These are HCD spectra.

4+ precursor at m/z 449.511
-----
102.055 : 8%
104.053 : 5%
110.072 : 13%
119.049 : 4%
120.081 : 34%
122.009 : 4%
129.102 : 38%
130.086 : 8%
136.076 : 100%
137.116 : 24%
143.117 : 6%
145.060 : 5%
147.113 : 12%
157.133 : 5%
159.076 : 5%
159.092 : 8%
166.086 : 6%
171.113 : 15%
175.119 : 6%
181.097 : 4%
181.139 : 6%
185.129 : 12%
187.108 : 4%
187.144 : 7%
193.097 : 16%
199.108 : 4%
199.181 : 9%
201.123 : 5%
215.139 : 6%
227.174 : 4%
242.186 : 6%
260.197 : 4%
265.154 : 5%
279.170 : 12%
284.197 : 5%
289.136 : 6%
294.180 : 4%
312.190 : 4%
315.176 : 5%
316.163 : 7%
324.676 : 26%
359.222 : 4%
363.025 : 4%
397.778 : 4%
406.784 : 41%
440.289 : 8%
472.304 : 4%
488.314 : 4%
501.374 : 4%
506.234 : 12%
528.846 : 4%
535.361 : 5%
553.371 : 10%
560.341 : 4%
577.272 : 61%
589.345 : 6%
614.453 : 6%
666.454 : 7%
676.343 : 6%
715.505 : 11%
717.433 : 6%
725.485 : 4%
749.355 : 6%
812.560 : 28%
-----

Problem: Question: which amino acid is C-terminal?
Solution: K, lysine.

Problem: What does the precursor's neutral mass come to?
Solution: Computed: 1794.015 Da. Method: (m/z − 1.00728) × 4.

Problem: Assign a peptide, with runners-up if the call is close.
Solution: ASRFDVSGYPTIKILK - 99%

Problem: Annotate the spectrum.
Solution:
120.081: imm(F)
129.102: y1-H2O
130.086: y1-NH3
136.076: imm(Y)
145.060: internal SG
147.113: y1
159.076: b2
171.113: internal PT-CO
181.097: internal PT-H2O
187.108: internal VS
187.144: y3++
199.108: internal PT
199.181: internal IL-CO
215.139: internal TI
227.174: internal IL
242.186: y2-H2O
260.197: y2
294.180: internal PTI-H2O
312.190: internal PTI
315.176: b3
397.778: y7-H2O++
406.784: y7++
440.289: internal PTIK
488.314: y8++
501.374: y4
506.234: internal SRFD
553.371: internal PTIKI
560.341: y10++
577.272: b5
614.453: y5
666.454: internal PTIKIL
676.343: b6
715.505: y6
812.560: y7

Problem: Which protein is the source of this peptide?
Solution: Protein disulfide-isomerase A4 (PDIA4, P13667), residues 129 to 144.

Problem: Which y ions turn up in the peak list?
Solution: y1, y2, y3, y4, y5, y6, y7, y8 and y10.

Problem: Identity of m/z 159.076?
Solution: The signal at m/z 159.076 is annotated b2: the first 2 residues (AS), charge 1+.